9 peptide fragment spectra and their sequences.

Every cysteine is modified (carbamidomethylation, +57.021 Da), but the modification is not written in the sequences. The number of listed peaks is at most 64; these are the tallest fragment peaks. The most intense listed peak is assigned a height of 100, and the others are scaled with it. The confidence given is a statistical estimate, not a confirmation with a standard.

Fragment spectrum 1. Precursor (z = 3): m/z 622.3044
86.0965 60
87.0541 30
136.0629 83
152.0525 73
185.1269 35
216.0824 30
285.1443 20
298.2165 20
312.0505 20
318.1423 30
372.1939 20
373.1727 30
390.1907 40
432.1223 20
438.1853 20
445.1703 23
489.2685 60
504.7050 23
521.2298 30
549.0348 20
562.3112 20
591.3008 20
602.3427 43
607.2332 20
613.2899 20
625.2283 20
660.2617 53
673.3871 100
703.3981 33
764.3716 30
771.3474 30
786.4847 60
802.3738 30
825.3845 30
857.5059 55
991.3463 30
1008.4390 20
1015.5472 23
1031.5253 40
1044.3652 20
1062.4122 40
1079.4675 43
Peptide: SGNANTDYNAAIALVQDK
Probability: 90%
Formula: C78H125N23O30
Monoisotopic mass: 1863.8963 Da
Protein: Cell division coordinator CpoB (cpoB, P45955)
Labelled peaks:
L/I immonium: 86.0965
N immonium: 87.0541
y3-H2O: 372.1939
y3-NH3: 373.1727
y3: 390.1907
y4: 489.2685
y5: 602.3427
b7: 660.2617
y6: 673.3871
y7: 786.4847
y8: 857.5059
b11-NH3: 1062.4122

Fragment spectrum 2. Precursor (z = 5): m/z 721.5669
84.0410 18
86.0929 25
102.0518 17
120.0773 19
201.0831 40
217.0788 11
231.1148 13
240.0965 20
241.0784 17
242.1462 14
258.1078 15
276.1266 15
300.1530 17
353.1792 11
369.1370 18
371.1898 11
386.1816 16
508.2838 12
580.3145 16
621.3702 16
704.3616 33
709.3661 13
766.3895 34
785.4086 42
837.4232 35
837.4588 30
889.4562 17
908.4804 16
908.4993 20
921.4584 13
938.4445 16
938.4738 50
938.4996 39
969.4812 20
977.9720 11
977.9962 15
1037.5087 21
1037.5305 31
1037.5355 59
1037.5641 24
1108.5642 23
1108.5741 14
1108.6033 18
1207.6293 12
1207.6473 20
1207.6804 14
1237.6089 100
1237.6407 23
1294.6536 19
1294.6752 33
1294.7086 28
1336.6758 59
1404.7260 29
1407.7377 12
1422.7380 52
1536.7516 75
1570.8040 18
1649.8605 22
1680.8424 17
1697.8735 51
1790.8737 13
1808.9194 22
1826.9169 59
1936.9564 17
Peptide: KHEIISEAEAEVAEIQEQFQSGLVTAGERYNK
Probability: 99%
Formula: C156H247N43O55
Monoisotopic mass: 3602.7853 Da
Protein: DNA-directed RNA polymerase subunit beta' (rpoC, P0A8T8)
Labelled peaks:
int. QE-H2O: 240.0965
int. QE: 258.1078
b4: 508.2838
y4: 580.3145
b5: 621.3702
b13^2: 704.3616
y5: 709.3661
y6: 766.3895
y14^2: 785.4086
y7: 837.4232
b7: 837.4588
b16^2: 889.4562
b8: 908.4804
y8-NH3: 921.4584
y8: 938.4738
y17-NH3^2: 969.4812
y17^2: 977.9962
b9: 1037.5305
y9: 1037.5355
b10: 1108.5642
y11: 1207.6473
b11: 1237.6089
y12: 1294.6752
b12: 1336.6758
y13-H2O: 1404.7260
b13: 1407.7377
y13: 1422.7380
b14: 1536.7516
b15: 1649.8605
y15-NH3: 1680.8424
y15: 1697.8735
y16-H2O: 1808.9194
y16: 1826.9169
y17-H2O: 1936.9564

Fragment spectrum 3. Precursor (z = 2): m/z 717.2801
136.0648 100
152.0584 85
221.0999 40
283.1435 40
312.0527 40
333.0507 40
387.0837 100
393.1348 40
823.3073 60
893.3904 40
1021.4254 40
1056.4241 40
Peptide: FDNYAGPQYDDE
Probability: 90%
Formula: C63H80N14O25
Monoisotopic mass: 1432.5419 Da
Protein: Replicative DNA helicase DnaB (dnaB, Q8X5V3)
Labelled peaks:
y7: 823.3073
b8: 893.3904
b9: 1056.4241

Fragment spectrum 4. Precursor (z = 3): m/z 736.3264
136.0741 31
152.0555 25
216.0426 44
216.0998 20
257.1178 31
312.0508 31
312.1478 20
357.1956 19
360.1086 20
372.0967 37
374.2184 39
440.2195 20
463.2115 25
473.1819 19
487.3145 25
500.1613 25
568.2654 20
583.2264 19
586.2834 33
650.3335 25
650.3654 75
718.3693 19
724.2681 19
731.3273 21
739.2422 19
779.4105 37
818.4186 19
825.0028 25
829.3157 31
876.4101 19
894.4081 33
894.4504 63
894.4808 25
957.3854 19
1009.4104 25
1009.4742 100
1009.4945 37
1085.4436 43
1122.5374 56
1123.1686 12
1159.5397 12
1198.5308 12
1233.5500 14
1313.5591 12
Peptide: ELSQQY(+79.97)QQLDDEYLQAR
Probability: 98%
Formula: C91H140N25O37P
Monoisotopic mass: 2205.9580 Da
Protein: PEP-dependent dihydroxyacetone kinase, phosphoryl donor subunit DhaM (dhaM, P37349)
Labelled peaks:
Y immonium: 136.0741
Y(ph) immonium: 216.0426
int. SQ: 216.0998
y3-NH3: 357.1956
int. DDE: 360.1086
int. QY(+79.97): 372.0967
y3: 374.2184
b4-H2O: 440.2195
int. QQY(+79.97): 500.1613
b5-H2O: 568.2654
b5: 586.2834
y5: 650.3654
y6: 779.4105
b6: 829.3157
y7-H2O: 876.4101
y7: 894.4504
b7: 957.3854
y8: 1009.4742
b8: 1085.4436
y9: 1122.5374
b9: 1198.5308
b10: 1313.5591

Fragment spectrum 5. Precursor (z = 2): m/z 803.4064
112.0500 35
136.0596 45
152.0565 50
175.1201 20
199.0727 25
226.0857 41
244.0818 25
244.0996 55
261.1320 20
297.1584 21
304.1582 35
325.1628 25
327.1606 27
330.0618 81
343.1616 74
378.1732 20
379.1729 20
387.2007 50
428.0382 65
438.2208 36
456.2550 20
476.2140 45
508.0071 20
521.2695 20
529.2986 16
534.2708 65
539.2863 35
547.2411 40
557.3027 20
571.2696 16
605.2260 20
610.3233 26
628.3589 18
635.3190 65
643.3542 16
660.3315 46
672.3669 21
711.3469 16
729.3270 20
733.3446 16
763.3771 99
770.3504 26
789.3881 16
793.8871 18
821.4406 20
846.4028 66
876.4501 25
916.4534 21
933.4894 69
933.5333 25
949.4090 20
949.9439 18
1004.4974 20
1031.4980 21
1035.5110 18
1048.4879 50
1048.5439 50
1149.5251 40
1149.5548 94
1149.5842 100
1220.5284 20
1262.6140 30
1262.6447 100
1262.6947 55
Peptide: ENVLTDGIQTFPDR as its M+1 isotope
Probability: 90%
Formula: C69H109N19O25
Monoisotopic mass: 1603.7842 Da
Labelled peaks:
y1: 175.1201
b2-H2O: 226.0857
b3: 343.1616
y3: 387.2007
b4: 456.2550
a5: 529.2986
y4: 534.2708
b5-H2O: 539.2863
b5: 557.3027
y5: 635.3190
y12-H2O^2: 672.3669
b7-H2O: 711.3469
b7: 729.3270
y6: 763.3771
precursor-H2O^2: 793.8871
y7: 876.4501
y8-NH3: 916.4534
y8: 933.4894
y9-NH3: 1031.4980
y9: 1048.4879
y10: 1149.5548
y11: 1262.6447

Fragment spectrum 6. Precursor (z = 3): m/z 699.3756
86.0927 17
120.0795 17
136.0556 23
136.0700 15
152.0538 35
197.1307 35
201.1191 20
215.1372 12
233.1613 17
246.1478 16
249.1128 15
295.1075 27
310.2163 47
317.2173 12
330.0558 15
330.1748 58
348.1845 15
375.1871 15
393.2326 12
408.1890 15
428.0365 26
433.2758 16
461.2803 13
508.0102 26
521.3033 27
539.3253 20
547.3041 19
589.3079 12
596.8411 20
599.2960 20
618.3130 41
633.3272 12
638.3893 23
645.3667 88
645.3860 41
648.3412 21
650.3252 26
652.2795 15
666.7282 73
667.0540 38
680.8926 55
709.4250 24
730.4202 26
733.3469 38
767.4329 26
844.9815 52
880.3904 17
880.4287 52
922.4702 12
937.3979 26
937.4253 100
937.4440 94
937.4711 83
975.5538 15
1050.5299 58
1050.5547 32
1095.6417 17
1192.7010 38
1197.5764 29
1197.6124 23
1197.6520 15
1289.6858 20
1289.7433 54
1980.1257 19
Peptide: T(+79.97)LLTQVAPPGVTAHVVDVAK
Probability: 90%
Formula: C91H155N24O30P
Monoisotopic mass: 2095.1079 Da
Protein: PTS system mannose-specific EIIAB component (manX, P69799)
Labelled peaks:
b2-H3PO4: 197.1307
b2: 295.1075
b3-H3PO4: 310.2163
y3: 317.2173
b3: 408.1890
b5-H3PO4: 539.3253
y12^2: 596.8411
b6-H3PO4: 638.3893
y13^2: 645.3667
precursor-H3PO4^3: 666.7282
y14^2: 680.8926
b7-H3PO4: 709.4250
y15^2: 730.4202
y7: 767.4329
y17^2: 844.9815
y13: 1289.7433

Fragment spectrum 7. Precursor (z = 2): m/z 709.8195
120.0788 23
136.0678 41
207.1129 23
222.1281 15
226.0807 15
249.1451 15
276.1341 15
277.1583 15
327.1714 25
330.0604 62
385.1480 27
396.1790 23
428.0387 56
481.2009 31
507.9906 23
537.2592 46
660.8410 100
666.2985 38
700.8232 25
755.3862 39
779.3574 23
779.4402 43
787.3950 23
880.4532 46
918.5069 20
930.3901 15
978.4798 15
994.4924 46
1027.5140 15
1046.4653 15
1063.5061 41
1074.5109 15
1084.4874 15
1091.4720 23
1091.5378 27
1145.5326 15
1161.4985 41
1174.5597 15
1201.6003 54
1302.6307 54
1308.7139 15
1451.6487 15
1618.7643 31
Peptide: TGVS(+79.97)NTLENEFK
Probability: 95%
Formula: C57H92N15O25P
Monoisotopic mass: 1417.6126 Da
Protein: Chaperone protein Skp (skp, P0AEU9)
Labelled peaks:
F immonium: 120.0788
y2-NH3: 277.1583
b4-H3PO4: 327.1714
y4: 537.2592
precursor-H3PO4^2: 660.8410
y5: 666.2985
precursor-H2O^2: 700.8232
y7: 880.4532
y8: 994.4924
y9-H3PO4: 1063.5061
y9: 1161.4985
b11-H3PO4: 1174.5597

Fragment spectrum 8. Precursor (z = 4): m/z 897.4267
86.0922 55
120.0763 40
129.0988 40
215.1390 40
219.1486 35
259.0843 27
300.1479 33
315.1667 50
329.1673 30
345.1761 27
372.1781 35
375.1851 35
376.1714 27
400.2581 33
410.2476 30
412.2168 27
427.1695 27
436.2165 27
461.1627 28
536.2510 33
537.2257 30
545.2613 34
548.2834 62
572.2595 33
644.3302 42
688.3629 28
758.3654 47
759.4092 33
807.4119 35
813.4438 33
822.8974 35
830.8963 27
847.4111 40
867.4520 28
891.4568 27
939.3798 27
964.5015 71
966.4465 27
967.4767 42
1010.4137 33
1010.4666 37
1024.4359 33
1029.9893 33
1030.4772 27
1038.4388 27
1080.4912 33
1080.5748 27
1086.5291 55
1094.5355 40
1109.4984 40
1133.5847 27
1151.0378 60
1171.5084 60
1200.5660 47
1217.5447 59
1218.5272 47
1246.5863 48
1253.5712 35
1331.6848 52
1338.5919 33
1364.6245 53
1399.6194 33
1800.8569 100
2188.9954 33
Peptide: VTNLTDYGCFVEIEEGVEGLVHVSEM(+15.99)DWTNK
Probability: 85%
Could also be: something unlisted 15%
Formula: C156H236N38O55S2
Monoisotopic mass: 3585.6280 Da
Protein: Small ribosomal subunit protein bS1 (rpsA, P0AG69)
Labelled peaks:
b3: 315.1667
y3-NH3: 345.1761
b4-H2O: 410.2476
y4: 548.2834
b6: 644.3302
y14^2: 830.8963
y7: 939.3798
b9: 1024.4359
y19^2: 1094.5355
b10: 1171.5084
b11-NH3: 1253.5712
b12: 1399.6194

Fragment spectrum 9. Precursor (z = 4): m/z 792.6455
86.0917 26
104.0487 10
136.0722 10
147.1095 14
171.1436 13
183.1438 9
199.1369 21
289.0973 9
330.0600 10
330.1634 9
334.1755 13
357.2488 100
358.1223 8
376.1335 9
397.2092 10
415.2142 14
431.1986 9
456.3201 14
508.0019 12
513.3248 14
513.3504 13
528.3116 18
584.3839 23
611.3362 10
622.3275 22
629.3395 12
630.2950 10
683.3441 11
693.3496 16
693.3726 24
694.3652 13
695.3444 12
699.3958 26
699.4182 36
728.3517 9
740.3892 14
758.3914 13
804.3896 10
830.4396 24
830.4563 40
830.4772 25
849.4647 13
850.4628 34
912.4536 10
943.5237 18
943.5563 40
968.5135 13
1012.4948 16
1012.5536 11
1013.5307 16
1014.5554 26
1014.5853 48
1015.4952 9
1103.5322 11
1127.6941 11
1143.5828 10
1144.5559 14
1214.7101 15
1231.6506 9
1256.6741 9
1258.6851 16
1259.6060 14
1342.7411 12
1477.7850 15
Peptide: VVSEITESNGSSSMASVCGASLALMDAGVPIK
Probability: 90%
Formula: C131H223N35O49S3
Monoisotopic mass: 3166.5196 Da
Protein: Polyribonucleotide nucleotidyltransferase (pnp, Q8X9M3)
Labelled peaks:
int. CGA: 289.0973
int. SEI: 330.1634
y3: 357.2488
b4-H2O: 397.2092
b4: 415.2142
y4: 456.3201
b5: 528.3116
y6: 584.3839
b6-H2O: 611.3362
b6: 629.3395
y7: 699.3958
b7-H2O: 740.3892
b7: 758.3914
y8: 830.4396
y9: 943.5237
y10: 1014.5554
b11: 1103.5322
y14: 1342.7411

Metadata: The biological source of the sample is Escherichia coli. enzyme=trypsin. Tandem mass spectra were obtained on TripleTOF 5600.